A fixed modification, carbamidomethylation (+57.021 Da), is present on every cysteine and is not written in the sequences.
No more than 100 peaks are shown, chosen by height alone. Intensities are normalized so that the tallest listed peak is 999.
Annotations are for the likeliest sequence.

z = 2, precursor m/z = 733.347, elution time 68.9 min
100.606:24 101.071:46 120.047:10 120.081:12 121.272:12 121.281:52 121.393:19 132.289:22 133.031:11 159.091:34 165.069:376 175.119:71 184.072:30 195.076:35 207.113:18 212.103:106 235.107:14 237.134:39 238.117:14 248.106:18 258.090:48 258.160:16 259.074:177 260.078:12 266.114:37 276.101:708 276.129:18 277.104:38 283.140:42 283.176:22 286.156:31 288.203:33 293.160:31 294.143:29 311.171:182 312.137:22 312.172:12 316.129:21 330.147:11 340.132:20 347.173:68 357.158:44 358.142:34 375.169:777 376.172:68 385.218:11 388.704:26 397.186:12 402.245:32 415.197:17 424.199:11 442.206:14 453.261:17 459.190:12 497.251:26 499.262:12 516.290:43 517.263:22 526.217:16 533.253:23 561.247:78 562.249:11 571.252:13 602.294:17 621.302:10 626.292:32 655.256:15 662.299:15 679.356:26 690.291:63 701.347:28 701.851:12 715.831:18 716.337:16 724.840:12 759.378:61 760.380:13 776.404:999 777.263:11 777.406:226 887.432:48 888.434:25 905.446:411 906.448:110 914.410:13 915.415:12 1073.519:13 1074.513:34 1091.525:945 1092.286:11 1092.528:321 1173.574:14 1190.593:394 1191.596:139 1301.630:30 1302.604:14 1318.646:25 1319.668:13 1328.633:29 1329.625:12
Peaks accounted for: 776.404 y6, 1091.525 y8, 375.169 b3, 276.101 b2, 905.446 y7, 1190.593 y9, 1092.528 y8 isotope, 777.406 y6 isotope, 311.171 b3-CH4SO, 259.074 b2-NH3, 1191.596 y9 isotope, 906.448 y7 isotope, 212.103 b2-CH4SO, 561.247 b4, 175.119 y1, 376.172 b3 isotope, 347.173 a3, 690.291 b5, 759.378 y6-NH3, 258.090 b2-H2O, 887.432 y7-H2O, 101.071 imm Q, 357.158 b3-H2O, 516.290 y4, 277.104 b2 isotope, 159.091 imm W, 358.142 b3-NH3, 288.203 y2, 402.245 y3, 626.292 b5-CH4SO, 286.156 int. VW, 1301.630 y10-NH3, 701.347 parent-CH4SO++, 388.704 y6++, 679.356 y5, 497.251 b4-CH4SO, 888.434 y7-H2O isotope, 1318.646 y10, 533.253 a4, 316.129 int. WE, 248.106 a2, 415.197 int. VWE, 602.294 int. PYNNL, 258.160 int. VW-CO, 662.299 a5, 1173.574 y9-NH3, 760.380 y6-NH3 isotope, 1073.519 y8-H2O, 701.851 parent-CH4SO++ isotope, 312.172 b3-CH4SO isotope, 260.078 b2-NH3 isotope, 397.186 int. VWE-H2O, 724.840 parent-NH3++, 499.262 y4-NH3, 562.249 b4 isotope, 385.218 y3-NH3, 120.047 a1
Rank 1: M[Oxidation]QVWEPYNNLR 0.99
Elemental formula: C65H96N18O19S
Theoretical neutral mass: 1464.6820 Da
Bonds covered: 10 of 10
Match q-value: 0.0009

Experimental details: The sample was obtained from Marchantia polymorpha. Sample details: run type: fraction series; material: thallus with rhizoids; pooled conditions: Tak-1, Tak-2, Mpfer-1, Mpmri-1; extract: strong cation exchange fractionation; fraction: SCX fraction 7. Enzyme used for proteolysis: trypsin. Instrument: Q Exactive Plus, HCD.